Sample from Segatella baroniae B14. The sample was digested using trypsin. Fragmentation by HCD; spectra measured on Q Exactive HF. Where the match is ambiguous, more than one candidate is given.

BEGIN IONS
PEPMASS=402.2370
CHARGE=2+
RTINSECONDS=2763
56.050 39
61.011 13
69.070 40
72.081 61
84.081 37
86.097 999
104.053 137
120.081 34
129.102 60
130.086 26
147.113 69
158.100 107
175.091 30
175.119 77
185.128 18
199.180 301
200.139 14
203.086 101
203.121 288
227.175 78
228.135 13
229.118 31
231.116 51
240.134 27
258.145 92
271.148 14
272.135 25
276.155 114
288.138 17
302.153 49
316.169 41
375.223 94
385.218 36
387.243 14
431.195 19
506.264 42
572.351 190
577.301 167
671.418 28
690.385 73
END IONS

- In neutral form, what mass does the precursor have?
  With 1.00728 as the proton mass, (m/z − 1.00728) × 2 = 802.459 Da.

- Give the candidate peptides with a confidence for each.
  1. ILAMVEK	near certain

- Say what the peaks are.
  72.081: Imm-V | 84.081: Imm-K-NH3 | 86.097: Imm-L/I | 104.053: Imm-M | 129.102: y1-H2O+ | 130.086: y1-NH3+ | 147.113: y1+ | 175.091: int. AM-CO | 185.128: int. LA | 199.180: a2+ | 203.086: int. AM | 203.121: int. MV-CO | 227.175: b2+ | 229.118: int. VE | 231.116: int. MV | 258.145: y2-H2O+ | 276.155: y2+ | 302.153: int. AMV | 316.169: int. LAM | 375.223: y3+ | 431.195: int. AMVE | 506.264: y4+ | 577.301: y5+ | 690.385: y6+